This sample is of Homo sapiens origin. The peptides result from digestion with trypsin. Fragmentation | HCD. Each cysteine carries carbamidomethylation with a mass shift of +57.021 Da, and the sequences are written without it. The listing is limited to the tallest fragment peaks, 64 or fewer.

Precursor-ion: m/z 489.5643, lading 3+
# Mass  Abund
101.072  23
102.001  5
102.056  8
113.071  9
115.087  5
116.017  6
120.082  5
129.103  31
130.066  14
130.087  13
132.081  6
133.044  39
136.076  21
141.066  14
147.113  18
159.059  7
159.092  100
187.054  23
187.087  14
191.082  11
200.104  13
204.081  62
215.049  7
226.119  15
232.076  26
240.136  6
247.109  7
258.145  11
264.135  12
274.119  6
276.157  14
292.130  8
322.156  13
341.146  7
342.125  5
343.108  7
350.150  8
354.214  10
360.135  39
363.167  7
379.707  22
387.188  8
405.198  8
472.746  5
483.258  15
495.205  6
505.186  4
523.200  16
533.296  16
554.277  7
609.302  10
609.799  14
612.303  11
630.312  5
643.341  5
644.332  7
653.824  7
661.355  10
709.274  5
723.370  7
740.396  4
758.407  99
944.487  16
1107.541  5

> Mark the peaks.
| m/z | ion |
|---|---|
| 159.092 | imm(W) |
| 758.407 | y6 |
| 204.081 | a2 |
| 133.044 | a1 |
| 360.135 | b3 |
| 129.103 | y1-H2O |
| 232.076 | b2 |
| 101.072 | imm(Q) |
| 379.707 | y6(2+) |
| 136.076 | imm(Y) |
| 147.113 | y1 |
| 523.200 | b4 |
| 533.296 | y4 |
| 944.487 | y7 |
| 483.258 | int PQKE |
| 226.119 | int PQ |
| 609.799 | y9-NH3(2+) |
| 276.157 | y2 |
| 200.104 | int AQ |
| 130.087 | y1-NH3 |
| 322.156 | int YW-CO |
| 264.135 | int QY-CO |
| 258.145 | y2-H2O |
| 612.303 | int PQKEE |
| 661.355 | y5 |
| 609.302 | y9-H2O(2+) |
| 354.214 | int PQK |
| 292.130 | int QY |
| 350.150 | int YW |
| 387.188 | y3-H2O |
| 102.056 | imm(E) |
| 405.198 | y3 |
| 343.108 | b3-NH3 |
| 644.332 | y5-NH3 |
| 653.824 | y10(2+) |
| 554.277 | y8(2+) |
| 363.167 | int AQY |
| 495.205 | a4 |
| 342.125 | b3-H2O |
| 1107.541 | y8 |
| 643.341 | y5-H2O |
| 472.746 | y7(2+) |
| 709.274 | b5 |
| 505.186 | b4-H2O |
| 740.396 | y6-H2O |

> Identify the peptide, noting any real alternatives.
* CAQYWPQKEEK (very high)

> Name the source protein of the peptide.
Tyrosine-protein phosphatase non-receptor type 1 (PTPN1, P18031), residues 121 to 131.

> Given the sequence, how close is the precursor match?
Computed m/z 489.5626, giving +3.5 ppm error.

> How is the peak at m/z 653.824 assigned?
Ion y10(2+) is the peak at m/z 653.824: the last 10 residues (AQYWPQKEEK), charge 2+.

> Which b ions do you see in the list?
b2, b3, b4 and b5.